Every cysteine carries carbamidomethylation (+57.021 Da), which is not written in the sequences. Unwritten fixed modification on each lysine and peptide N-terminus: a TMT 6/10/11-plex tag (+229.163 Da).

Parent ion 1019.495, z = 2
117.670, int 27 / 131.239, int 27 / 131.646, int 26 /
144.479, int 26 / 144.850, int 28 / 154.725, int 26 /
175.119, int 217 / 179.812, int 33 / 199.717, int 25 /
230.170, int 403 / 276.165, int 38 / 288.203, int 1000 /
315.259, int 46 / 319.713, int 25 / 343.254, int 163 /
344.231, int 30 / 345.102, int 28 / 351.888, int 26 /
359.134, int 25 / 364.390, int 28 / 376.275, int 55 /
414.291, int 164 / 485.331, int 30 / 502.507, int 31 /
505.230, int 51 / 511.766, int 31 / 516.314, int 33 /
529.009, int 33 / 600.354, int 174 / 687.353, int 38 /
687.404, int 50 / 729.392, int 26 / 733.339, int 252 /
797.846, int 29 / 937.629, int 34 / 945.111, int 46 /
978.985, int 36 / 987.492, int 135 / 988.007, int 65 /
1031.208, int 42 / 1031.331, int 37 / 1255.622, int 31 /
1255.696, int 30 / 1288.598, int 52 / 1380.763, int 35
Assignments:
  376.275 y1
  343.254 b1
  414.291 b2
  485.331 b3
  600.354 b4
  729.392 b5
  987.492 b7
  315.259 a1
  230.170 intact tag
What it could be:
- LAADEEENADNNM[Oxidation]K: 0.99
Formula: C77[13C]8H138N20[15N]2O33S | Calculated mass: 2036.9726 Da | Bonds covered: 7 of 13 | Order taken from the database: N8-M13

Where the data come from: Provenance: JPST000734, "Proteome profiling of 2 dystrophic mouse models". The sample was taken from Mus musculus. Sample details: strain: C57BL/6 background; material: tibialis anterior muscle; health: mixed: healthy and Duchenne muscular dystrophy models; time: 80 weeks of age; multiplexed genotypes: wild type, mdx, mdx52 (3 mice each); fraction: IEF fraction 08. The digest was prepared with trypsin. Fragmentation: HCD; instrument: Q Exactive.